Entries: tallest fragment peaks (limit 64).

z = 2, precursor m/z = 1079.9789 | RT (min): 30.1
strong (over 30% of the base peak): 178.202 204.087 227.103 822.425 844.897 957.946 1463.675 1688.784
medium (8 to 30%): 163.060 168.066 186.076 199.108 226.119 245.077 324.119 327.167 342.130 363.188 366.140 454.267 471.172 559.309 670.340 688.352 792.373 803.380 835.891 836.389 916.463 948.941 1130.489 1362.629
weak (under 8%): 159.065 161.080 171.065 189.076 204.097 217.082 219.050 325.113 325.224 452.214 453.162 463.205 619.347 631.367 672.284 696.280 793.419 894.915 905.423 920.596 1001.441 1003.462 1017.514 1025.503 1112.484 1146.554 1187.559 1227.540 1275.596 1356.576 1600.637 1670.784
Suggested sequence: EDPEPQTSEETIDEPVKES (prob. 99%)
PTMs: none | Calculated monoisotopic mass: 2157.9437 Da | Mass error: -0.2 ppm | Matched intensity: 65% | Cleavages seen: 13 of 18 | Protein's organism: Physcomitrium patens | Order taken from the database: E1-D2, P5-Q6, P15-V16, K17-S19
Peak annotations: 199.108 (internal-PE-CO), 217.082 (a_2), 226.119 (internal-PQ), 227.103 (internal-PE), 245.077 (b_2), 324.119 (b_3-H2O), 325.224 (internal-PVK), 327.167 (internal-PQT), 342.130 (b_3), 363.188 (y_3), 452.214 (internal-PEPQ), 453.162 (b_4-H2O), 454.267 (internal-EPVK), 471.172 (b_4), 559.309 (y_5), 670.340 (y_6-H2O), 672.284 (internal-PQTSEE), 688.352 (y_6), 696.280 (b_6), 803.380 (y_7), 835.891 (y_15-H2O^2+), 836.389 (y_15-NH3^2+), 844.897 (y_15^2+), 916.463 (y_8), 948.941 (y_17-H2O^2+), 957.946 (y_17^2+), 1017.514 (y_9), 1146.554 (y_10), 1275.596 (y_11), 1356.576 (b_12), 1362.629 (y_12), 1463.675 (y_13), 1600.637 (b_14), 1670.784 (y_15-H2O), 1688.784 (y_15)

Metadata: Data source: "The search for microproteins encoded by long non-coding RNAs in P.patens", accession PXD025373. The sample originates from Physcomitrium patens. Endogenous peptide extraction as described previously; LC-MS/MS on a Q Exactive HF. Sample details: material: gametophore; extract: endogenous peptides. Peptides analyzed as is, no protease digest. Acquisition details: instrument Q Exactive HF, fragmentation HCD.